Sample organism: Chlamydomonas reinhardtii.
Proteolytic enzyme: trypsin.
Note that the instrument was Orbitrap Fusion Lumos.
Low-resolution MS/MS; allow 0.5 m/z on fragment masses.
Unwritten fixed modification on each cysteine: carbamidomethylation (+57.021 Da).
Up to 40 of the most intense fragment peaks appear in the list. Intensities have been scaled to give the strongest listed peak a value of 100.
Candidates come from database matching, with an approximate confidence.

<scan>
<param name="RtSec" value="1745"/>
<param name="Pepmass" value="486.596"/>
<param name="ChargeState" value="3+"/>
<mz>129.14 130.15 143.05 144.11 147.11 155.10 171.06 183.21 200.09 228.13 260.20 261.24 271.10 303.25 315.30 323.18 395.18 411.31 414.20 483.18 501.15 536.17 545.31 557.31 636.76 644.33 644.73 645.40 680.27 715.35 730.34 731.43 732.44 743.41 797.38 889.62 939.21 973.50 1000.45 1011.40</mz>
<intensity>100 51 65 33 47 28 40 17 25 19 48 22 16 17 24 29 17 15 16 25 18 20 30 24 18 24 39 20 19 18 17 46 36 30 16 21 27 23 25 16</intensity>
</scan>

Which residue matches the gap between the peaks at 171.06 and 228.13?
Observed 57.07, residue mass 57.02, matched to glycine (G).

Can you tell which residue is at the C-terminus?
K, that is, lysine.

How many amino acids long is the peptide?
The peptide has 14 residues.

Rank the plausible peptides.
VAGAADNKWADVLK, probability 0.99

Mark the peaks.
129.14 -> y1-H2O | 143.05 -> a2 | 147.11 -> y1 | 171.06 -> b2 | 200.09 -> a3 | 228.13 -> b3 | 260.20 -> y2 | 545.31 -> y5 | 644.73 -> y12 2+ | 680.27 -> y13 2+ | 731.43 -> y6 | 973.50 -> y8

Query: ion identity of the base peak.
Ion y1-H2O is the peak at m/z 129.14: the last residue (K), charge 1+ after loss of water.

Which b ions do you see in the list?
b2 and b3.